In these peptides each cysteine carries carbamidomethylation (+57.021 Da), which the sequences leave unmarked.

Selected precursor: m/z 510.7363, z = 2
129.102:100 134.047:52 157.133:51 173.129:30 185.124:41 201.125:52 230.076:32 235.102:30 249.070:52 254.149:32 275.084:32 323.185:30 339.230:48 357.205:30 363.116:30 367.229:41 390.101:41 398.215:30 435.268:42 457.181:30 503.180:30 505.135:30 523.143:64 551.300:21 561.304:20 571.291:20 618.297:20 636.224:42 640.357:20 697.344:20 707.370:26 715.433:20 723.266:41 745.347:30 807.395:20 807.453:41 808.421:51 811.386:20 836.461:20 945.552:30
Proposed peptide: ALLSLCGGDD
Conf.: 0.99
Elemental formula: C41H69N11O17S | Intensity explained: 32%
Annotation: {"523.14": "y5", "134.05": "y1", "249.07": "y2", "157.13": "a2", "636.22": "y6", "367.23": "b4-H2O", "723.27": "y7", "230.08": "GGD internal", "363.12": "y4", "505.14": "y5-H2O", "640.36": "b6-H2O"}

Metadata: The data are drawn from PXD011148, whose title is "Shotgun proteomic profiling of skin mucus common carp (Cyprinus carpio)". Organism(s): Cyprinus carpio. Experimental condition: material: skin mucus; treatment: Ichthyophthirius multifiliis exposure by cohabitation; time: 9 days post-exposure; group: exposed 9 days. The digesting enzyme was trypsin. Spectrometer: TripleTOF 5600.